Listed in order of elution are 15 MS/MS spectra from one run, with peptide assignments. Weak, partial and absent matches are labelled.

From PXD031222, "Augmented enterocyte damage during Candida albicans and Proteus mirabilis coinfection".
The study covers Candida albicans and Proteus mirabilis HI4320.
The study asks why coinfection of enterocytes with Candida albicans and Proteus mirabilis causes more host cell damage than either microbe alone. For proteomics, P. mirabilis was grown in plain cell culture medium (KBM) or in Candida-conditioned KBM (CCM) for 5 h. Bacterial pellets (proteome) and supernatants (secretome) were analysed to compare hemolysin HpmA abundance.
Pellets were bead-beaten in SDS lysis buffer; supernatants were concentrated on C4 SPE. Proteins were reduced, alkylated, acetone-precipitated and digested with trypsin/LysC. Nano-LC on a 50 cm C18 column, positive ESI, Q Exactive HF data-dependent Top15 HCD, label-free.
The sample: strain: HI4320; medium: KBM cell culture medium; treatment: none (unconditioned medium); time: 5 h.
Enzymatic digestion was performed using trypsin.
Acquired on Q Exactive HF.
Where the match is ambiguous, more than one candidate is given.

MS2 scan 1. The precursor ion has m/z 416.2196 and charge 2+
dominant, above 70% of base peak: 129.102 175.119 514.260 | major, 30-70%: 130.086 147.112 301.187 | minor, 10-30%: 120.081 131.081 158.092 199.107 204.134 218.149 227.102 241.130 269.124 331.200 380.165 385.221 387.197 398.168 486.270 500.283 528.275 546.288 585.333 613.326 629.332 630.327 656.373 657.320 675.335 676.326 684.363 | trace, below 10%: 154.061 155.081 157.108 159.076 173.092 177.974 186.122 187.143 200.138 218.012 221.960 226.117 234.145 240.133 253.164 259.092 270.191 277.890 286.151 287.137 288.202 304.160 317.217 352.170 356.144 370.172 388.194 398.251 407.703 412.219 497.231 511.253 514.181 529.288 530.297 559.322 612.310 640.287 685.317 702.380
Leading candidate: R[+0.9840]QNDVAK (prob. 0.95)
Mods: citrullination on R1; Formula: C33H58N12O13; Stretches of unproven order: R1-Q2, N3-D4
Explained peaks:
129.102  y1-H2O
130.086  y1-NH3
147.112  y1
200.138  y2-H2O
218.149  y2
269.124  b2-NH3
286.151  b2
317.217  y3
407.703  precursor-NH3++
528.275  y5-H2O
546.288  y5
657.320  y6-NH3
685.317  b6

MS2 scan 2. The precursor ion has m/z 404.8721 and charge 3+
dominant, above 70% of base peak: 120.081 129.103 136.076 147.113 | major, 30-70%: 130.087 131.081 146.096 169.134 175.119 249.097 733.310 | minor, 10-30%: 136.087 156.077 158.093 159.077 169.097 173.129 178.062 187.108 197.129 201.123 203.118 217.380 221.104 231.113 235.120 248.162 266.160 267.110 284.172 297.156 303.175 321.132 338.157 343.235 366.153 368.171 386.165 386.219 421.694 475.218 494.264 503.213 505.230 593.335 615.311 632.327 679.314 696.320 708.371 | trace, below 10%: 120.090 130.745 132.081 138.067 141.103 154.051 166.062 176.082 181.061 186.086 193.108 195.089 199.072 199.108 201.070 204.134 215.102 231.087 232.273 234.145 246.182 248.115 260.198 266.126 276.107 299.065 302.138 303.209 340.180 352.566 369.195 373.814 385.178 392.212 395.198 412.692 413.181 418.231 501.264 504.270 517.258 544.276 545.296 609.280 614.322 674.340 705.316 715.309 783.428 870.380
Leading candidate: [+26.0157]-FGHHGGNHPVK (prob. 0.85)
Mods: an acetaldehyde adduct on the N-terminus; Stretches of unproven order: F1-G2, G5-N7
Explained peaks:
120.081  imm F
129.103  y1-H2O
130.087  y1-NH3
146.096  a1
147.113  y1
203.118  a2
231.113  b2
246.182  y2
340.180  a3
343.235  y3
366.153  int(HGGN)
368.171  b3
475.218  b9-H2O++
505.230  b4
705.316  a7
708.371  y7
715.309  b7-H2O
733.310  b7
870.380  b8

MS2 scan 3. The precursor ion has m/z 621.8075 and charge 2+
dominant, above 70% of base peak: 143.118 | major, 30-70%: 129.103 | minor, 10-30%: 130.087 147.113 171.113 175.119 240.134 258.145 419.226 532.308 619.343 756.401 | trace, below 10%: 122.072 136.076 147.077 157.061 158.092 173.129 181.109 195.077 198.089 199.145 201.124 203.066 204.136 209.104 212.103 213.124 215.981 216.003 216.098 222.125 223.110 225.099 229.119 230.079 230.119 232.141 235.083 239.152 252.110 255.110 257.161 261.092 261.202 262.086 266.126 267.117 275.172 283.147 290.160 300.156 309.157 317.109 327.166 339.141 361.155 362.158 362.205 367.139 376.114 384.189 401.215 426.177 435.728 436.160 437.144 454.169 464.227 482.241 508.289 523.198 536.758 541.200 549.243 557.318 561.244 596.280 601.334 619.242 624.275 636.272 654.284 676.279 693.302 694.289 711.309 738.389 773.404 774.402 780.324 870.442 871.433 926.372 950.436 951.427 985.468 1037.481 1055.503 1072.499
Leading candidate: GLSN[+0.9840]NHSLGSQK (prob. 0.80); else GLSNN[+0.9840]HSLGSQK (prob. 0.15)
The site of the modification is ambiguous.
Explained peaks (best match):
129.103  y1-H2O
130.087  y1-NH3
143.118  a2
147.113  y1
171.113  b2
173.129  int(LS-CO)
198.089  int(SQ-H2O)
201.124  int(LS)
203.066  int(SN[+0.9840])
216.098  int(SQ)
225.099  int(HS)
230.079  int(N[+0.9840]N)
240.134  b3-H2O
252.110  int(NH)
257.161  y2-H2O
258.145  b3
275.172  y2
317.109  int(SN[+0.9840]N)
339.141  int(NHS)
362.205  y3
367.139  int(N[+0.9840]NH)
401.215  y4-H2O
419.226  y4
435.728  y8++
454.169  int(SN[+0.9840]NH)
532.308  y5
536.758  y10++
596.280  a6
601.334  y6-H2O
619.343  y6
624.275  b6
693.302  b7-H2O
694.289  b7-NH3
711.309  b7
738.389  y7-H2O
756.401  y7
870.442  y8
950.436  b10-H2O
951.427  b10-NH3
985.468  y9
1072.499  y10

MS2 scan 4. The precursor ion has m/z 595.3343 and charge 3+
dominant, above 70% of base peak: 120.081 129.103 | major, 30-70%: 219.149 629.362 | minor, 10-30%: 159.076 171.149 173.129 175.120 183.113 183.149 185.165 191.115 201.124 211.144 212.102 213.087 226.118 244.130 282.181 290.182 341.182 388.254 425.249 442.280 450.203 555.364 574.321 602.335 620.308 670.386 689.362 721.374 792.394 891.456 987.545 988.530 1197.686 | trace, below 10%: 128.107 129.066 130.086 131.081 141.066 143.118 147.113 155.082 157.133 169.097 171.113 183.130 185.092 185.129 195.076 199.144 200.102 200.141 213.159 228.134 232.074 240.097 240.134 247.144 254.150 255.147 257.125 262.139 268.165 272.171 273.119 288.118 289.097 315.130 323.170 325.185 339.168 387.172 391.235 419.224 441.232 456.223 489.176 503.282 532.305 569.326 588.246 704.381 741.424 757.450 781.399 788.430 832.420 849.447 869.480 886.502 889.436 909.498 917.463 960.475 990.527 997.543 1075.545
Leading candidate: not identified

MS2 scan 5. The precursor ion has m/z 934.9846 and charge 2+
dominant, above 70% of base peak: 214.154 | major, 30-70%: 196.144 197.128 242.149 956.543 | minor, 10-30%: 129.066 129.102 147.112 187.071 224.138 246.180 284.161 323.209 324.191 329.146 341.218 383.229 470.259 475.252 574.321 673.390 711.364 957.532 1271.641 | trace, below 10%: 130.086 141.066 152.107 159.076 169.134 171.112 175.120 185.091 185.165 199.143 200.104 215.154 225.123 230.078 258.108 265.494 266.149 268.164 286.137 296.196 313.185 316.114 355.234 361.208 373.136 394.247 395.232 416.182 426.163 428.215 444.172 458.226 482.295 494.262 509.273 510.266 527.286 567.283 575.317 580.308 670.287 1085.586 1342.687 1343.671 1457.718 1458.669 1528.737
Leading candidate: QIVAN[+0.9840]AGEEPSVVVNDVK (prob. 0.99)
Mods: deamidation on N5; Formula: C80H133N21O30; Stretches of unproven order: Q1-I2, G7-E8, P10-V12
Explained peaks:
129.066  int(AG)
129.102  y1-H2O
130.086  y1-NH3
147.112  y1
159.076  int(AN[+0.9840]-CO)
171.112  int(VA)
185.091  int(PS)
187.071  int(AN[+0.9840])
199.143  int(VV)
214.154  a2
224.138  b2-H2O
225.123  b2-NH3
230.078  int(ND)
242.149  b2
246.180  y2
258.108  int(AN[+0.9840]A)
266.149  int(PSV-H2O)
284.161  int(PSV)
313.185  int(VVN)
316.114  int(GEE)
323.209  b3-H2O
324.191  b3-NH3
329.146  int(VND)
341.218  b3
361.208  y3
373.136  int(N[+0.9840]AGE)
383.229  int(PSVV)
394.247  b4-H2O
395.232  b4-NH3
428.215  int(VVND)
458.226  y4-NH3
470.259  y9-NH3++
475.252  y4
482.295  int(PSVVV)
509.273  b5-H2O
510.266  b5-NH3
527.286  b5
574.321  y5
580.308  b6-H2O
673.390  y6
956.543  y9
1085.586  y10
1271.641  y12
1342.687  y13
1457.718  y14
1528.737  y15

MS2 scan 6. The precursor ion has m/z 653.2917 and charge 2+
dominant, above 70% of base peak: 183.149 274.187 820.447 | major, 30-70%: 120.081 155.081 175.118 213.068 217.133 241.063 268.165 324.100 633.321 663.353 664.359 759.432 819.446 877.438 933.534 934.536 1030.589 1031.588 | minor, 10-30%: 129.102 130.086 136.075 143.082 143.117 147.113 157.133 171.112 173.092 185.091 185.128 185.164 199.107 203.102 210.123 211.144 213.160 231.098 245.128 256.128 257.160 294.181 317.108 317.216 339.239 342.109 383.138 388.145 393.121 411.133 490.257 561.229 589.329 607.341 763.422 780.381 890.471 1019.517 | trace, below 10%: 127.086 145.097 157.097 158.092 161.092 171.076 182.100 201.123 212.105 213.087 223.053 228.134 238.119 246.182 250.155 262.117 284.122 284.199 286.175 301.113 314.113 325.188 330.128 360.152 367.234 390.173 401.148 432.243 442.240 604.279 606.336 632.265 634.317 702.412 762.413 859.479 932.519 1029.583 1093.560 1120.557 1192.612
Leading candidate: C[+39.9949]PTSPFSNDAVK (prob. 0.75)
Explained peaks:
120.081  imm F
129.102  y1-H2O
130.086  y1-NH3
147.113  y1
213.068  a2
223.053  b2-H2O
241.063  b2
246.182  y2
314.113  a3
317.216  y3
324.100  b3-H2O
342.109  b3
411.133  b4-H2O
432.243  y4
633.321  y6
780.381  y7
877.438  y8

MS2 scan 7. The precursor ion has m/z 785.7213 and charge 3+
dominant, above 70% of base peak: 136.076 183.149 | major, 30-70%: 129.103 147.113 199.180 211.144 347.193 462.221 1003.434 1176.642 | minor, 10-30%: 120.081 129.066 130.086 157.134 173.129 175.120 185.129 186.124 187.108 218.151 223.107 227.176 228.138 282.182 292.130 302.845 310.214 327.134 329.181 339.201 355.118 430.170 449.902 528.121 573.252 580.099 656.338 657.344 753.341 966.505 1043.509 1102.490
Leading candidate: LIEYHSQTAPLVSYYQN[+0.9840]EAK (prob. 0.99)
Mods: deamidation on N17; Formula: C107H159N25O35; Stretches of unproven order: E3-H5, S6-A9, P10-L11, S13-Y14, Y15-Q16
Explained peaks:
129.103  y1-H2O
130.086  y1-NH3
136.076  imm Y
147.113  y1
183.149  int(PL-CO)
187.108  int(VS)
199.180  a2
211.144  int(PL)
218.151  y2
227.176  b2
282.182  int(APL)
292.130  int(YQ)
310.214  int(PLV)
327.134  int(YY)
329.181  y3-H2O
347.193  y3
430.170  int(EYH)
462.221  y4
573.252  y5-NH3
656.338  b5
753.341  y6
1003.434  y8
1043.509  b9
1102.490  y9

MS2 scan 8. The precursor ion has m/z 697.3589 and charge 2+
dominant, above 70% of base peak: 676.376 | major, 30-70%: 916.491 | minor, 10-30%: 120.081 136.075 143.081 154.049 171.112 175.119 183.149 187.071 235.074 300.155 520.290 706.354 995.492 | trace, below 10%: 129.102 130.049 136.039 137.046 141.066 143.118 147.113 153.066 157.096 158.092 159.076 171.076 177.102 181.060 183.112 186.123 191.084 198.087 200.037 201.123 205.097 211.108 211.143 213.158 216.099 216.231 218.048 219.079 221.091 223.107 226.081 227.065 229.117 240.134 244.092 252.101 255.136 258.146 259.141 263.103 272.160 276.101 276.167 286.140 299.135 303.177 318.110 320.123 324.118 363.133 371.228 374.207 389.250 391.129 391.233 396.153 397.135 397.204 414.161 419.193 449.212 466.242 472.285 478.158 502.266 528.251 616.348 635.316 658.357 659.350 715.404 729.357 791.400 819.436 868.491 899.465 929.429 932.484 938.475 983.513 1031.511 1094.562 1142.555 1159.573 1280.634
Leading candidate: LGEVGFDPIYGAR (prob. 0.99)
Mods: none; Formula: C64H96N16O19; Stretches of unproven order: P8-I9, G11-A12
Explained peaks:
120.081  imm F
136.075  imm Y
143.118  a2
158.092  y1-NH3
171.112  b2
175.119  y1
272.160  a3
286.140  int(GEV)
300.155  b3
303.177  y3
320.123  int(GFD)
374.207  int(PIY)
419.193  int(VGFD)
449.212  y4-NH3
466.242  y4
502.266  int(PIYGA)
659.350  y6-NH3
676.376  y6
791.400  y7
938.475  y8
995.492  y9
1094.562  y10
1280.634  y12

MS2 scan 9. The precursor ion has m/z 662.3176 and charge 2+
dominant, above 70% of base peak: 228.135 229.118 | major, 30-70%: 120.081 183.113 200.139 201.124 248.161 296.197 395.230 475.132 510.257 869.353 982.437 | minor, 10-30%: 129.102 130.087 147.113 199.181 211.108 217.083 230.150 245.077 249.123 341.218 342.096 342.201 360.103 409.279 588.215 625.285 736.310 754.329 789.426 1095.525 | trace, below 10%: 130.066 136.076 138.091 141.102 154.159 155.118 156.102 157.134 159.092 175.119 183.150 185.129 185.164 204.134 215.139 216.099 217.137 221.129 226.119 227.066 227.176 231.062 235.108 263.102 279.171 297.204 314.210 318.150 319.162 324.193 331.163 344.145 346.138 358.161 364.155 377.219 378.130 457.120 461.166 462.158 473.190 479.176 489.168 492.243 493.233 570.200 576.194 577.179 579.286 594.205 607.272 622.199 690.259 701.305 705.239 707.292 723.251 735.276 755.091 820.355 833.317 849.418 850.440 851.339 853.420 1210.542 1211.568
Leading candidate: IN[+0.9840]LLDEDDFTK (prob. 0.98)
Mods: deamidation on N2; Formula: C58H90N12O23; Stretches of unproven order: none
Explained peaks:
120.081  imm F
129.102  y1-H2O
130.087  y1-NH3
147.113  y1
199.181  int(LL-CO)
201.124  a2
211.108  b2-H2O
217.083  int(DE-CO)
221.129  int(FT-CO)
227.066  int(DE-H2O)
227.176  int(LL)
229.118  b2
230.150  y2-H2O
231.062  int(DD)
235.108  int(DF-CO)
245.077  int(DE)
248.161  y2
249.123  int(FT)
263.102  int(DF)
314.210  a3
324.193  b3-H2O
342.096  int(DED-H2O)
342.201  b3
358.161  int(LDE)
360.103  int(DED)
377.219  y3-H2O
378.130  int(DDF)
395.230  y3
473.190  int(LDED)
475.132  int(DEDD)
479.176  int(DDFT)
492.243  y4-H2O
493.233  y4-NH3
510.257  y4
607.272  y5-H2O
625.285  y5
736.310  y6-H2O
754.329  y6
851.339  y7-H2O
869.353  y7
982.437  y8
1095.525  y9
1210.542  y10

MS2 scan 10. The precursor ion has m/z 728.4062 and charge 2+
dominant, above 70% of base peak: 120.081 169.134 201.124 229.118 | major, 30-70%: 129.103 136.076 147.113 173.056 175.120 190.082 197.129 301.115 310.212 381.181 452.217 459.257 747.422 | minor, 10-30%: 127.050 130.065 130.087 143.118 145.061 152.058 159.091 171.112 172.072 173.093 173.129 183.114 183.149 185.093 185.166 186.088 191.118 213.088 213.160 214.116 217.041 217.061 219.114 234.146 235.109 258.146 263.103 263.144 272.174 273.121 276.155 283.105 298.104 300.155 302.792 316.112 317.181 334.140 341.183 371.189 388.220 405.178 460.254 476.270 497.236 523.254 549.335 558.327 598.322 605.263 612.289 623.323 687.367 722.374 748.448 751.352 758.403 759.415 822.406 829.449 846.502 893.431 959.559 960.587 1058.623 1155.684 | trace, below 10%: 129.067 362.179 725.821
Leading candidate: N[+0.9840]GQPVLVGTISIEK (prob. 0.98)
Mods: deamidation on N1; Formula: C64H110N16O22; Stretches of unproven order: N1-G2, P4-V5, G8-I10, S11-I12
Explained peaks:
129.103  y1-H2O
130.087  y1-NH3
145.061  a2
147.113  y1
173.056  b2
258.146  y2-H2O
273.121  a3
276.155  y2
283.105  b3-H2O
301.115  b3
476.270  y4
497.236  b5
747.422  y7
846.502  y8
959.559  y9
1155.684  y11

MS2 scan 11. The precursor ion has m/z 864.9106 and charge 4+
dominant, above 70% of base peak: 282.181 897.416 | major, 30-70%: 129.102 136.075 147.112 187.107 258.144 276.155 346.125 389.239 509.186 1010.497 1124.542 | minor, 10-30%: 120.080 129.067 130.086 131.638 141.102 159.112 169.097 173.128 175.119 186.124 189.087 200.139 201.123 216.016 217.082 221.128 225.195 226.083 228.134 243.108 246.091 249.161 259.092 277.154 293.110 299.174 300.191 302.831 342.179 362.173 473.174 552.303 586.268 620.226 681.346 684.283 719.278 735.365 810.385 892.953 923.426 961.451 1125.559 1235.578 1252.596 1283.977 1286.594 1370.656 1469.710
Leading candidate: VSIYN[+0.9840]GHYIHTVTFDDAGNVQNISEEYIEK (prob. 0.80); else VSIYNGHYIHTVTFDDAGN[+0.9840]VQNISEEYIEK (prob. 0.10)
Explained peaks (best match):
120.080  imm F
129.102  y1-H2O
130.086  y1-NH3
136.075  imm Y
147.112  y1
159.112  a2
169.097  b2-H2O
173.128  int(SI-CO)
187.107  b2
189.087  int(SE-CO)
200.139  int(VQ-CO)
201.123  int(SI)
217.082  int(SE)
228.134  int(VQ)
243.108  int(QN)
249.161  int(IY-CO)
258.144  y2-H2O
259.092  int(EE)
276.155  y2
277.154  int(IY)
282.181  b3-H2O
293.110  int(EY)
300.191  b3
346.125  int(SEE)
389.239  y3
473.174  int(YN[+0.9840]GH)
509.186  int(SEEY)
552.303  y4
681.346  y5
810.385  y6
897.416  y7
923.426  b16-H2O++
1010.497  y8
1124.542  y9
1235.578  y10-NH3
1252.596  y10
1469.710  b13-NH3

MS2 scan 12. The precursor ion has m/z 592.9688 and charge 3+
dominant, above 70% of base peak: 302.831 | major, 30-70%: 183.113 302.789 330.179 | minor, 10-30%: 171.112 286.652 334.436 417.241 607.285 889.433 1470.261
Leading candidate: [+26.0157]-VGFYNPLATGNAEELR (prob. 0.40)
Explained peaks:
183.113  b2
330.179  b3
417.241  y3
607.285  b5
889.433  y8

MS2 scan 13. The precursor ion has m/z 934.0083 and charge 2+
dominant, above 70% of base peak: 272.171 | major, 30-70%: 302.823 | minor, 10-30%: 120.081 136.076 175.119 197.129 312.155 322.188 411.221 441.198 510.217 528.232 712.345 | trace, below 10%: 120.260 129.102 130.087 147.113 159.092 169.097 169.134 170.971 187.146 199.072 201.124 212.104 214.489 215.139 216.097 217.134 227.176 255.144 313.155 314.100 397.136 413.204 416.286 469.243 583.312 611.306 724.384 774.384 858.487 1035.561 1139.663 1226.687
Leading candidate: [+26.0157]-LGDESLSPALEAELVGLK (prob. 0.85)
Mods: an acetaldehyde adduct on the N-terminus; Stretches of unproven order: L1-G2, P8-L10, E11-L14, V15-L17
Explained peaks:
129.102  y1-H2O
130.087  y1-NH3
147.113  y1
169.134  a2
197.129  b2
312.155  b3
411.221  int(PALE)
413.204  a4
416.286  y4
441.198  b4
510.217  b5-H2O
528.232  b5
611.306  int(PALEAE)
858.487  y8
1139.663  y11
1226.687  y12

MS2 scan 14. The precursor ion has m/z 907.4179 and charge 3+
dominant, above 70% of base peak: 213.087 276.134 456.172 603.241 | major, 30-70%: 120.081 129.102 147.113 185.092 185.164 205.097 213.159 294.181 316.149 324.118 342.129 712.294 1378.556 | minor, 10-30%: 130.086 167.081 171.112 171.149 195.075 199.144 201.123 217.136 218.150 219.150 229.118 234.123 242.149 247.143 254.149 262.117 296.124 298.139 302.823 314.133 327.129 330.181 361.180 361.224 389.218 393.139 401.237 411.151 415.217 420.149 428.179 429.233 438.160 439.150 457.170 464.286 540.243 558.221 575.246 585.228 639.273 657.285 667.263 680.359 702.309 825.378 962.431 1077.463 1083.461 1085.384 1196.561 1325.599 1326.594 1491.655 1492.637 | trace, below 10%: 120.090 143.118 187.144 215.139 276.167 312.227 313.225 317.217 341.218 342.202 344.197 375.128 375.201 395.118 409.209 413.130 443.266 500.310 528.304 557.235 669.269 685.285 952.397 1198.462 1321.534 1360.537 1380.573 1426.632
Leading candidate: [+26.0157]-EGENFVVLSDILGDEDHLGDMDFK (prob. 0.90)
Mods: an acetaldehyde adduct on the N-terminus; Stretches of unproven order: E1-G2, V7-I11, D14-E15, G19-D20
Explained peaks:
120.081  imm F
129.102  y1-H2O
130.086  y1-NH3
143.118  int(LG-CO)
147.113  y1
171.112  int(LG)
171.149  int(VV-CO)
185.092  a2
185.164  int(VL-CO)
195.075  b2-H2O
199.144  int(VV)
201.123  int(LS)
213.087  b2
213.159  int(VL)
219.150  int(FV-CO)
229.118  int(DI)
247.143  int(FV)
262.117  y4-NH3++
294.181  y2
298.139  int(LSD-H2O)
312.227  int(VVL)
314.133  a3
316.149  int(LSD)
324.118  b3-H2O
342.129  b3
342.202  int(DIL)
409.209  y3
415.217  int(VLSD)
428.179  a4
429.233  int(LSDI)
438.160  b4-H2O
439.150  b4-NH3
456.172  b4
540.243  y4
575.246  a5
585.228  b5-H2O
603.241  b5
685.285  b6-NH3
702.309  b6
712.294  y6
825.378  y7
962.431  y8
1077.463  y9
1321.534  y11
1360.537  y12-H2O
1378.556  y12
1491.655  y13

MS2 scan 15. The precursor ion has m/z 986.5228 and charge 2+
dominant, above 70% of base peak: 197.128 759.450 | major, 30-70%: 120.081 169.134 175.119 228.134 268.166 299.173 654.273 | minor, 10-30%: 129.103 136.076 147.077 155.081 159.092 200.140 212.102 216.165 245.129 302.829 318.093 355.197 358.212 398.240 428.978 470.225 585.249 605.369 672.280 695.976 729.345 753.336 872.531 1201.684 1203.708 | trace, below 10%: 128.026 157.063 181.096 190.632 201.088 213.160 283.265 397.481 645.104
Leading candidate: [+26.0157]-IGASDDSVDTLLPFLLNR (prob. 0.90)
Mods: an acetaldehyde adduct on the N-terminus; Stretches of unproven order: I1-G2, D9-L11, P13-N17
Explained peaks:
120.081  imm F
169.134  a2
175.119  y1
197.128  b2
200.140  int(LN-CO)
228.134  int(LN)
245.129  int(PF)
268.166  b3
318.093  int(SDD)
355.197  b4
358.212  int(LPF)
470.225  b5
585.249  b6
654.273  b7-H2O
672.280  b7
753.336  b8-H2O
759.450  y6
872.531  y7
1201.684  y10